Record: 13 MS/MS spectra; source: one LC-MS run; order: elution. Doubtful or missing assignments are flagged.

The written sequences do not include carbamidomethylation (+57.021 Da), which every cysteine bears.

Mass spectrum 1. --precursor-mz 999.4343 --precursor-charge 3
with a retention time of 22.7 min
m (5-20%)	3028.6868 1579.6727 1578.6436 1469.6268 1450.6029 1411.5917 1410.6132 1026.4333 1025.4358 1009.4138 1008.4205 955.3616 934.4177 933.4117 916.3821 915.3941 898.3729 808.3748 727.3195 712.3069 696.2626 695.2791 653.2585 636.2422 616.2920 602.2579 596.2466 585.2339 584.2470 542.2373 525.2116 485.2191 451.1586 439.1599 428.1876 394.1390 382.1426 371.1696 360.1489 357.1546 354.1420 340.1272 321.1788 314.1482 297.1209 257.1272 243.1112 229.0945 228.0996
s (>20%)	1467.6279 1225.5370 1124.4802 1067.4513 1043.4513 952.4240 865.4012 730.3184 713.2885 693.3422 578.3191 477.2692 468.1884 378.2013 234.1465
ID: TSGNGGQQGQQGGNQQGGQTGDSGDDTVGSSK selected as M+2
Est. probability: 0.95
Modifications: none
Share of listed intensity explained: 75%
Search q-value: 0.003
Neutral mass: 2995.281 Da (M+2 peak)
Assigned peaks: 378.20: y(4), 1124.48: y(12), 1225.54: y(13), 952.42: y(10), 1467.63: y(16), 477.27: y(5), 578.32: y(6), 865.40: y(9), 693.34: y(7), 713.29: b(8)-NH3, 1067.45: y(11), 234.15: y(2), 730.32: b(8), 1043.45: b(11), 243.11: int. NQ, 321.18: y(3), 808.37: y(8), 602.26: b(7), 1410.61: y(15), 585.23: b(7)-NH3, 712.31: b(8)-H2O, 1450.60: y(16)-NH3, 1026.43: b(11)-NH3, 357.15: int. NGGQ, 898.37: b(10)-NH3, 1578.64: y(17)-NH3, 584.25: b(7)-H2O, 257.13: int. QQ, 934.42: y(10)-H2O, 314.15: int. GQQ, 371.17: int. NQQ, 915.39: b(10), 229.09: int. GNG, 360.15: b(4), 1025.44: b(11)-H2O, 228.10: b(3)-H2O

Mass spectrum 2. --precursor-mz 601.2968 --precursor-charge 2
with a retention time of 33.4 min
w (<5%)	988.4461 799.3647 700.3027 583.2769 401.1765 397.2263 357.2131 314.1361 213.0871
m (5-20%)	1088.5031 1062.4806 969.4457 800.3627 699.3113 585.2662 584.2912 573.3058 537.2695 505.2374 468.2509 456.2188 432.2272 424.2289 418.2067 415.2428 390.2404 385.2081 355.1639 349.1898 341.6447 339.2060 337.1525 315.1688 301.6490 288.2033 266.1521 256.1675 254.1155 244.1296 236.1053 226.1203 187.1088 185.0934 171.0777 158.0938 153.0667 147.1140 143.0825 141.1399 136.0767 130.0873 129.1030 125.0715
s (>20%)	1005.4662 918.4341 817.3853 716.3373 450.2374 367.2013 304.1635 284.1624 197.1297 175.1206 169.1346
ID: (+26.02)-LGSTTNPSNER
Est. probability: 0.85
Modifications: an acetaldehyde adduct on the N-terminus
Mass error: +4.6 ppm
Share of listed intensity explained: 65%
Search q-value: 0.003
Neutral mass: 1200.579 Da
Assigned peaks: 197.13: b(2), 169.13: a(2), 817.39: y(7), 716.34: y(6), 1005.47: y(9), 284.16: b(3), 175.12: y(1), 367.20: b(4)-H2O, 918.43: y(8), 304.16: y(2), 585.27: y(5)-NH3, 266.15: b(3)-H2O, 505.24: y(4), 468.25: b(5)-H2O, 699.31: y(6)-NH3, 185.09: int. PS, 1062.48: y(10), 256.17: a(3), 385.21: b(4), 418.21: y(3), 301.65: y(5) 2+, 800.36: y(7)-NH3, 158.09: y(1)-NH3, 988.45: y(9)-NH3, 357.21: a(4), 401.18: y(3)-NH3, 583.28: b(6)-NH3

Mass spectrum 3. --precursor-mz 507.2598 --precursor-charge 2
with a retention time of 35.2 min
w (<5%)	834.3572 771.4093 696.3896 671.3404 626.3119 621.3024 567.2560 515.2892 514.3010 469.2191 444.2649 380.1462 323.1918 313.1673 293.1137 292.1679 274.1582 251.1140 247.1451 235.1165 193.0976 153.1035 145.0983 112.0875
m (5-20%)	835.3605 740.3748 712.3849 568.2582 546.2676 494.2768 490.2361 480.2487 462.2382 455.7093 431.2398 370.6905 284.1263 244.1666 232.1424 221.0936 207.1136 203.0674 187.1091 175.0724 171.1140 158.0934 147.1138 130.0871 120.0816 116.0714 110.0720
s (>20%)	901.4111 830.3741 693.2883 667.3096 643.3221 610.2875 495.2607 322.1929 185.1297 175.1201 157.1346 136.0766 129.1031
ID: DSVFAPH(+15.99)PK
Est. probability: 0.25
Other contenders: DSVFAP(+15.99)HPK [0.15]
Neutral mass: 1012.505 Da
Assigned peaks, taking the likeliest candidate: 129.10: y(1)-H2O, 110.07: Imm-H, 244.17: y(2), 120.08: Imm-F, 147.11: y(1), 712.38: y(6), 175.07: a(2), 130.09: y(1)-NH3, 203.07: b(2), 284.13: b(3)-H2O, 494.28: y(4)

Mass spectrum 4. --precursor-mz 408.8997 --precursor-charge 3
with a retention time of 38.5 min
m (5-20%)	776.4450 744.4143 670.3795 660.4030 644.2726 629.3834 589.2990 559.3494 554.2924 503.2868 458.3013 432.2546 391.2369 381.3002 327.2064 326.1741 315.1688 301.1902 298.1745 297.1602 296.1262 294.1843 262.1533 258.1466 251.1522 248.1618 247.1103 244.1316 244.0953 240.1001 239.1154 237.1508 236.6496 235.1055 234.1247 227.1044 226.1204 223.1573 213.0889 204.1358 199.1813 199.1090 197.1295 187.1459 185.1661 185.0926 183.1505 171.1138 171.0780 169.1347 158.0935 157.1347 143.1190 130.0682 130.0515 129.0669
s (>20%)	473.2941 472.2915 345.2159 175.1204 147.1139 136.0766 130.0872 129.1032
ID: no reliable match
Neutral mass: 1223.677 Da

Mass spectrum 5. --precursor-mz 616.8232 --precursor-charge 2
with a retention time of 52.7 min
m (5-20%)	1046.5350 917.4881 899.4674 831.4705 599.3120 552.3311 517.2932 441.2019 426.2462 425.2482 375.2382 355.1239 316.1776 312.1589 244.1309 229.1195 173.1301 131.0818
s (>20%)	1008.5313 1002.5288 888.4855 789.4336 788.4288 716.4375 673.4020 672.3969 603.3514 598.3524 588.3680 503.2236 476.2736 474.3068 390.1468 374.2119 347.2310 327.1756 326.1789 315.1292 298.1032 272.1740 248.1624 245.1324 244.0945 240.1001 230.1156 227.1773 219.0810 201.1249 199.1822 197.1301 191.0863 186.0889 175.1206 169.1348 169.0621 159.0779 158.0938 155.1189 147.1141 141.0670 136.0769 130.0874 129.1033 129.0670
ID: TGANGDLEVVTR selected as M+1
Est. probability: 0.99
Modifications: none
Share of listed intensity explained: 22%
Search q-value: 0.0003
Source protein: DNA damage-binding protein 1 (A0A8R2AJ91)
Position in protein: 93-104
Neutral mass: 1231.632 Da (M+1 peak)
Assigned peaks: 159.08: b(2), 888.49: y(8), 141.07: b(2)-H2O, 175.12: y(1), 716.44: y(6), 603.35: y(5), 1002.53: y(9), 474.31: y(4), 230.12: b(3), 158.09: y(1)-NH3, 375.24: y(3), 131.08: a(2), 831.47: y(7)

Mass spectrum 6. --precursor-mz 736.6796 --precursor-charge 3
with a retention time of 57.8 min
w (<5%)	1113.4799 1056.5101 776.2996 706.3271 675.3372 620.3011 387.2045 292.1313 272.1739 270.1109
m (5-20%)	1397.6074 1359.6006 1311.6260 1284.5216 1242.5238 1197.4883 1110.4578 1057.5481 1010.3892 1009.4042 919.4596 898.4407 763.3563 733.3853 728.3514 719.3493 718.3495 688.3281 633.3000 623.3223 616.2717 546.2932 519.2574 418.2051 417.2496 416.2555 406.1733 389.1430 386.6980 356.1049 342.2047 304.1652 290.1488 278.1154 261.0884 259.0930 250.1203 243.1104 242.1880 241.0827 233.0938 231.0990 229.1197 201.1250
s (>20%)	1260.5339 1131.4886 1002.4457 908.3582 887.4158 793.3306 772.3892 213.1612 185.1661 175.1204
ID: YNQYLKLSSTTDCNTQDR selected as M+1
Est. probability: 0.99
Modifications: only the fixed ones
Share of listed intensity explained: 29%
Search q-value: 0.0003
Neutral mass: 2207.017 Da (M+1 peak)
Assigned peaks: 175.12: y(1), 908.36: y(7), 793.33: y(6), 633.30: y(5), 278.12: b(2), 1009.40: y(8), 1284.52: y(11), 519.26: y(4), 406.17: b(3), 1397.61: y(12), 261.09: b(2)-NH3, 416.26: int. KLSS, 1197.49: y(10), 418.21: y(3), 1110.46: y(9), 290.15: y(2), 616.27: y(5)-NH3, 250.12: a(2), 763.36: y(13) 2+, 776.30: y(6)-NH3

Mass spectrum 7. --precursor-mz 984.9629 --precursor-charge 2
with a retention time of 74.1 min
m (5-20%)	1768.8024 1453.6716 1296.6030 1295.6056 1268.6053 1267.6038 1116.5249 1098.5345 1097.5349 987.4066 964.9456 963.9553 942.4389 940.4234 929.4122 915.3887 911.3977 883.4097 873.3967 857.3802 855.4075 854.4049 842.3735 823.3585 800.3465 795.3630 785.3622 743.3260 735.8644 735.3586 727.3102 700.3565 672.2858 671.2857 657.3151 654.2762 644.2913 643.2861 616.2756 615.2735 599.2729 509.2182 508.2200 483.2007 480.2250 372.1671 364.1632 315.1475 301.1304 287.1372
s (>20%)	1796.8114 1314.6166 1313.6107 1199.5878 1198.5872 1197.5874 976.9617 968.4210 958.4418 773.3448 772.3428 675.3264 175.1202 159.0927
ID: GGAWERN(+0.98)TIEASFSSAER
Est. probability: 0.85
Modifications: deamidation on N7
Mass error: +7.1 ppm
Share of listed intensity explained: 22%
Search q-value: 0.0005
Neutral mass: 1967.911 Da
Assigned peaks: 772.34: b(7), 175.12: y(1), 1197.59: y(11), 159.09: Imm-W, 657.32: b(6), 854.40: y(8), 873.40: b(8), 372.17: b(4), 315.15: int. GAW, 883.41: y(15)-H2O 2+, 483.20: b(5)-H2O, 287.14: y(2)-NH3

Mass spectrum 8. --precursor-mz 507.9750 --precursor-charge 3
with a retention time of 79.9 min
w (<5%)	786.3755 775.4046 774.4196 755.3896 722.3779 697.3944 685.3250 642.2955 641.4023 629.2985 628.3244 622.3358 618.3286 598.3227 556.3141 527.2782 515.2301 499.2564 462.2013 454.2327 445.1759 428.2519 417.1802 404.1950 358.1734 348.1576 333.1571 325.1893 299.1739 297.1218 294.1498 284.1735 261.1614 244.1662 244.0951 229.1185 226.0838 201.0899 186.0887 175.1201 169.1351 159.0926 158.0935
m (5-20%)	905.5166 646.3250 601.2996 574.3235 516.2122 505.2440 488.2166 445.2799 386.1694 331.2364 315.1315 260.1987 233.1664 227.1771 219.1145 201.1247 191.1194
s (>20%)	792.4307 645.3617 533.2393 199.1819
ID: unidentified
Neutral mass: 1520.903 Da

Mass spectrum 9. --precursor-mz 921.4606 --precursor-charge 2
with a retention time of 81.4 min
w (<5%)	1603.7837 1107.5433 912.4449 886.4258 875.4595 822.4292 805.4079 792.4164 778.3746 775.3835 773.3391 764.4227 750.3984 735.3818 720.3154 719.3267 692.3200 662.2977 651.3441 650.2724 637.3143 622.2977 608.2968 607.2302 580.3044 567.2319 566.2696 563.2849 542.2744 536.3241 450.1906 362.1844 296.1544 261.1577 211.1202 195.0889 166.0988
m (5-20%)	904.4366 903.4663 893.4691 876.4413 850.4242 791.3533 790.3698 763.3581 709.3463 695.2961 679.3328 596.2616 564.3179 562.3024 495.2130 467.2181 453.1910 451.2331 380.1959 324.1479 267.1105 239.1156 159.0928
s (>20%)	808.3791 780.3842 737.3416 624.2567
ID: unassigned
Neutral mass: 1840.907 Da

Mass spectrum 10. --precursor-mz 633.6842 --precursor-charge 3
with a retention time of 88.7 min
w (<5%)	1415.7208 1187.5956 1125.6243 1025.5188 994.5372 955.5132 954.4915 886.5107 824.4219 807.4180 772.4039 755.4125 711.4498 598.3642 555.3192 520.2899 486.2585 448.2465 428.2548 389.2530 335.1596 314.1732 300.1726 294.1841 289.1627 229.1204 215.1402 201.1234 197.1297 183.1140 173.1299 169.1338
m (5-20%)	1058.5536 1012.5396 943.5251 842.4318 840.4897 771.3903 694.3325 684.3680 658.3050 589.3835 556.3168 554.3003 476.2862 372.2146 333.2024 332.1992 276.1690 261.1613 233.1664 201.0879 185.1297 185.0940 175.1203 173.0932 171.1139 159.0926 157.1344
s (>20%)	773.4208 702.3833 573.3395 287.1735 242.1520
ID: GIAIKDLEN(+0.98)GLAEPSITR selected as M+1
Est. probability: 0.90
Modifications: deamidation on N9
Share of listed intensity explained: 76%
Source protein: Uncharacterized protein (A0A8R1WF36)
Position in protein: 69-86
Neutral mass: 1898.031 Da (M+1 peak)
Assigned peaks: 573.34: y(5), 773.42: y(7), 702.38: y(6), 242.15: b(3), 287.17: y(5) 2+, 1012.54: b(10), 171.11: b(2), 175.12: y(1), 476.29: y(4), 233.17: b(5)-H2O 2+, 201.09: int. AE, 1058.55: y(10), 157.13: int. IA-CO, 276.17: y(2), 185.13: int. IA, 943.53: y(9), 173.09: int. AE-CO, 840.49: b(8), 556.32: y(5)-NH3, 684.37: y(6)-H2O, 185.09: int. PS, 389.25: y(3), 886.51: y(8), 215.14: int. IT, 314.17: int. LAE, 955.51: b(9), 173.13: int. SI-CO, 486.26: int. KDLE, 1187.60: y(11), 428.25: int. AIKD, 598.36: b(6), 201.12: int. SI, 197.13: int. IT-H2O, 755.41: y(7)-H2O, 772.40: y(14) 2+, 1125.62: b(11), 1415.72: y(13), 711.45: b(7), 994.54: b(10)-H2O, 183.11: int. SI-H2O, 229.12: int. DL

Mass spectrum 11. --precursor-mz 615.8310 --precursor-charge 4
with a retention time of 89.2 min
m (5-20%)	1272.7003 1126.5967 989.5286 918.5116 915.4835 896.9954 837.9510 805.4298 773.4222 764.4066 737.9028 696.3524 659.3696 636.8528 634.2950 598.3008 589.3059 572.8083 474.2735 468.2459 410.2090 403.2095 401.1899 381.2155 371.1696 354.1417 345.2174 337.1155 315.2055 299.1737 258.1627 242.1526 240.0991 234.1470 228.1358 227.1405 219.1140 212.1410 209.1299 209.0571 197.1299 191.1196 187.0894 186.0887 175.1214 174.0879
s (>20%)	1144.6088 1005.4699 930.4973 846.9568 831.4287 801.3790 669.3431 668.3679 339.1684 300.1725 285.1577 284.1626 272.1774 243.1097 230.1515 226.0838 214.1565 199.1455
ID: NQQINAVFATTKPEIHSLSFSK
Est. probability: 0.99
Modifications: none
Mass error: +5.7 ppm
Share of listed intensity explained: 39%
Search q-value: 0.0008
Neutral mass: 2459.295 Da
Specificity: one end was not made by the enzyme
Assigned peaks: 1144.61: y(10), 846.96: y(15) 2+, 243.11: b(2), 226.08: b(2)-NH3, 668.37: y(6), 669.34: b(6), 285.16: int. NAV, 773.42: y(14) 2+, 805.43: y(7), 371.17: b(3), 299.17: int. INA, 234.15: y(2), 737.90: y(13) 2+, 572.81: y(10) 2+, 468.25: y(4), 598.30: b(5), 403.21: y(7) 2+, 764.41: y(14)-H2O 2+, 381.22: y(3), 636.85: y(11) 2+, 915.48: b(8), 354.14: b(3)-NH3, 837.95: y(15)-H2O 2+, 1272.70: y(11), 1126.60: y(10)-H2O, 918.51: y(8)

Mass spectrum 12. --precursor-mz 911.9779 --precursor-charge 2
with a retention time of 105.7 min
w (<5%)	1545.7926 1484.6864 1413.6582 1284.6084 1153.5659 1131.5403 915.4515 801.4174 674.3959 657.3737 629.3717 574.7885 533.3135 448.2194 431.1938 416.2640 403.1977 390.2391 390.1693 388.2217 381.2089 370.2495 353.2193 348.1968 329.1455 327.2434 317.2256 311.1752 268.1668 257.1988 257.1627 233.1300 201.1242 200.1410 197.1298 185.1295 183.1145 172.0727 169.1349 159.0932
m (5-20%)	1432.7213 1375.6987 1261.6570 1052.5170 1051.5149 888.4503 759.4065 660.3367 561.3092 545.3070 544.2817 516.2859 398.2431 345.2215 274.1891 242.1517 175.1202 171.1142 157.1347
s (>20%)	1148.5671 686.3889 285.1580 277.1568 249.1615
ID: LYIGNLPYEVDEAAVR selected as M+1
Est. probability: 0.99
Modifications: none
Share of listed intensity explained: 74%
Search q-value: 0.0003
Neutral mass: 1821.941 Da (M+1 peak)
Assigned peaks: 1148.57: y(10), 249.16: a(2), 277.16: b(2), 285.16: int. IGN, 171.11: int. IG, 1432.72: y(13), 242.15: int. AAV, 175.12: y(1), 545.31: y(5), 544.28: b(5)-NH3, 1261.66: y(11), 1052.52: y(9) isotope, 759.41: y(7), 398.24: int. IGNL, 1051.51: y(9), 274.19: y(2), 561.31: b(5), 888.45: y(8), 660.34: y(6), 1375.70: y(12), 416.26: y(4), 674.40: b(6), 1545.79: y(14), 172.07: int. GN, 448.22: int. YIGN, 574.79: y(10) 2+, 257.16: y(2)-NH3, 657.37: b(6)-NH3, 533.31: a(5), 390.17: int. PYE, 1131.54: y(10)-NH3, 390.24: b(3)

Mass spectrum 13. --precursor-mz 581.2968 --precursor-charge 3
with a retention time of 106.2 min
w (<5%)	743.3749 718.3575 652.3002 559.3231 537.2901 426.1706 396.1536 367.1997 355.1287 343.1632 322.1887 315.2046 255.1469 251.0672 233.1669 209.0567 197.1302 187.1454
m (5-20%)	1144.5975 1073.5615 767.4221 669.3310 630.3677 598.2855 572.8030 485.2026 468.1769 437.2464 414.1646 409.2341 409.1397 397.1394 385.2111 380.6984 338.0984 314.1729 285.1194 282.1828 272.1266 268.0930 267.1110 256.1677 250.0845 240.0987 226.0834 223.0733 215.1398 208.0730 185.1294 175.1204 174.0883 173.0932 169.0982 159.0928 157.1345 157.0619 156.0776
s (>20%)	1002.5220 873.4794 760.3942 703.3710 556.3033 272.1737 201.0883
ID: (+42.01)-NQEAIAAEIGFFHPR
Est. probability: 0.85
Modifications: acetylation on the N-terminus
Mass error: +5.9 ppm
Share of listed intensity explained: 75%
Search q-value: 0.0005
Neutral mass: 1740.869 Da
Assigned peaks: 760.39: y(6), 272.17: y(2), 873.48: y(7), 556.30: y(4), 201.09: int. EA, 703.37: y(5), 1002.52: y(8), 1144.60: y(10), 1073.56: y(9), 485.20: b(4), 409.23: y(3), 414.16: b(3), 272.13: int. AAE, 157.13: int. AI-CO, 175.12: y(1), 267.11: b(2)-H2O, 185.13: int. AI, 268.09: b(2)-NH3, 397.14: b(3)-NH3, 285.12: b(2), 157.06: b(1), 598.29: b(5), 256.17: int. AIA, 385.21: int. EAIA, 468.18: b(4)-NH3, 669.33: b(6), 437.25: y(7) 2+, 173.09: int. EA-CO, 314.17: int. EAI, 380.70: y(6) 2+, 572.80: y(10) 2+, 396.15: b(3)-H2O, 743.37: y(6)-NH3, 652.30: b(6)-NH3, 255.15: y(2)-NH3

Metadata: Origin (species): Bombyx mori. Conditions of this sample: material: whole animal; time: egg, freshly laid (white); stage: egg. Enzyme used for proteolysis: trypsin. Tandem mass spectra were obtained on Orbitrap Exploris 480 by means of HCD fragmentation.